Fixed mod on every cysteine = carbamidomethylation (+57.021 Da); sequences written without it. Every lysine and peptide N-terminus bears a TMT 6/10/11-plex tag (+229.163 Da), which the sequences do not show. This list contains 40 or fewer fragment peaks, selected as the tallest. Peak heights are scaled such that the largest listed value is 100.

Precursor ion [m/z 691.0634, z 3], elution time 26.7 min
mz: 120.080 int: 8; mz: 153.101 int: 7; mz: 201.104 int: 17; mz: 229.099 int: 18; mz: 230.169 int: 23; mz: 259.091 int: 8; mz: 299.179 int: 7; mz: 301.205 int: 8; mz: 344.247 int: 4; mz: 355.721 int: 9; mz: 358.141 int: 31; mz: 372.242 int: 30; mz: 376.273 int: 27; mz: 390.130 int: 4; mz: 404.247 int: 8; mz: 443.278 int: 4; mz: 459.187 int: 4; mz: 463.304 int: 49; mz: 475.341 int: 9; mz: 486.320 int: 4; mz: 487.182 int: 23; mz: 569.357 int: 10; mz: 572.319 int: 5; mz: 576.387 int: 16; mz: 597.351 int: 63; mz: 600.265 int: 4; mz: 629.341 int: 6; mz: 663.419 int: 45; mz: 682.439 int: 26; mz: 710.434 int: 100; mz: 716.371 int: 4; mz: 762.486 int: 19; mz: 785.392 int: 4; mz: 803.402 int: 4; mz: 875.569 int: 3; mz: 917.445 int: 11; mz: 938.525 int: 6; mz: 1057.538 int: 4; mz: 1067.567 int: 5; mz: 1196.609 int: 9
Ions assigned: 376.27: y1 +K, 463.30: y2 +S, 576.39: y3 +L, 663.42: y4 +S, 762.49: y5 +V, 875.57: y6 +L, 301.21: b1 +A, 372.24: b2 +A, 597.35: b4 +PQ, 710.43: b5 +L, 938.53: b7 +PM, 1067.57: b8 +E, 1196.61: b9 +E, 344.25: a2, 569.36: a4, 682.44: a5, 201.10: int. PM-28, 229.10: int. PM, 259.09: int. EE, 358.14: int. PME, 390.13: int. MEE, 487.18: int. PMEE, 600.27: int. PMEEL, 230.17: cleaved tag
ID: AAPQLPMEELVSLSK - 0.99
Chemical formula: C87[13C]8H161N19[15N]2O27S; Calculated monoisotopic mass: 2070.1801 Da; Error: -5.6 ppm; Bond coverage: 12 of 14; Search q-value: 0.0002; Observed mass: 2070.168 Da; Order not shown by the fragments: P3-Q4, P6-M7

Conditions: For digestion, trypsin was used. Tandem mass spectra were obtained by HCD.